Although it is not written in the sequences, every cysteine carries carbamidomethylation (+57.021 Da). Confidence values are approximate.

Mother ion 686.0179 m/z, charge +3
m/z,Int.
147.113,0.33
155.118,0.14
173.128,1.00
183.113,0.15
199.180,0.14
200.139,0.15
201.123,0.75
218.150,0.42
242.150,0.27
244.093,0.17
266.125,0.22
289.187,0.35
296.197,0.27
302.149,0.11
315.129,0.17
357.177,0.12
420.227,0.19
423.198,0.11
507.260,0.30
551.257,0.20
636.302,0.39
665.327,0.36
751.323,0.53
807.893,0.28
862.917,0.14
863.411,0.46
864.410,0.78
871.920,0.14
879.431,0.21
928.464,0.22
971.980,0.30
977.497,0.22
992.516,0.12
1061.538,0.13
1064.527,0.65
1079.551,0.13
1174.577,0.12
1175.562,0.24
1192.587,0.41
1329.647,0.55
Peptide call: LSLQDAVHQSIIDESMAAK
Confidence: secure, 99%
Could also be: -
Formula: C87H146N24O31S
Mass error: +0.6 ppm
Protein: Desmoplakin a (LOC127373778, A0A8C4HWH1)
Measured neutral mass: 2055.032 Da
Peaks accounted for: y1 (147.113); a2 (173.128); b2-H2O (183.113); y2-H2O (200.139); b2 (201.123); y2 (218.150); LQ internal (242.150); QD internal (244.093); HQ internal (266.125); y3 (289.187); b3-H2O (296.197); QDA internal (315.129); LQD internal (357.177); y4 (420.227); DAVH internal (423.198); y5 (507.260); y6 (636.302); y12²⁺ (665.327); y7 (751.323); y15²⁺ (807.893); y16-H2O²⁺ (862.917); y16-NH3²⁺ (863.411); y8 (864.410); y16²⁺ (871.920); y17²⁺ (928.464); y18²⁺ (971.980); y9 (977.497); b9 (992.516); b10-H2O (1061.538); y10 (1064.527); b10 (1079.551); y11-H2O (1174.577); y11-NH3 (1175.562); y11 (1192.587); y12 (1329.647)

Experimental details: The sample was prepared from Dicentrarchus labrax. Experimental condition: material: liver; time: 85 days of feeding. Protease for the digest: trypsin. Source instrument: Q Exactive.